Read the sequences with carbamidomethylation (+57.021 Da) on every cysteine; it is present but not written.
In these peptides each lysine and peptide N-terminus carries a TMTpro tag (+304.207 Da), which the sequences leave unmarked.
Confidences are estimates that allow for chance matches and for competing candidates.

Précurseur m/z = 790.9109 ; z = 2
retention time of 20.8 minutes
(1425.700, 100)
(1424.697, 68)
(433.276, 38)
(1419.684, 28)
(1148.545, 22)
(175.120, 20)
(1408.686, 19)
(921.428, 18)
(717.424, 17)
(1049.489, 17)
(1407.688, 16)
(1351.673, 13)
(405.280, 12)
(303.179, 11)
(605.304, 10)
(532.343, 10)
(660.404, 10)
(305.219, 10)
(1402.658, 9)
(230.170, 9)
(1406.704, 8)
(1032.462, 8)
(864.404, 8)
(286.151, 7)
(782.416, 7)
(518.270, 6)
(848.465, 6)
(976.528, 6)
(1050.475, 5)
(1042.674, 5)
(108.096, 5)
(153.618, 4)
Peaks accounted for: y1 = 175.120, y2 = 303.179, y4 = 518.270, y5 = 605.304, y7 = 864.404, y8 = 921.428, y9 = 1049.489, y10 = 1148.545, b1 = 433.276, b2 = 532.343, b3 = 660.404, b4 = 717.424, b5 = 848.465, b6 = 976.528, b10 = 1406.704, y2-17 = 286.151, y9-17 = 1032.462, a1 = 405.280, cleaved tag = 305.219
Peptide: QVQGMQSSQQR [99%]
Molecular formula: C57[13C]7H110N20[15N]2O22S
Calculated mass: 1579.8061 Da
Precursor mass error: +0.7 ppm
Intensity explained: 46%
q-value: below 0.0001
Source protein: V-type proton ATPase subunit G 2 (Atp6v1g2, Q9WTT4)
Precursor neutral mass: 1579.807 Da
Stretches of unproven order: S8-Q9

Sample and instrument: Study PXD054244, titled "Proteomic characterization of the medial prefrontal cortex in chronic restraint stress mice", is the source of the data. This one is from Mus musculus. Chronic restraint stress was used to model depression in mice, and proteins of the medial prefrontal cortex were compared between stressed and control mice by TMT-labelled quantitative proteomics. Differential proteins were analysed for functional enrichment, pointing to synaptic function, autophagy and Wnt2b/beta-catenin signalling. Sample conditions: material: medial prefrontal cortex. Proteins were proteolysed with trypsin. The peptides were measured on Orbitrap Fusion Lumos.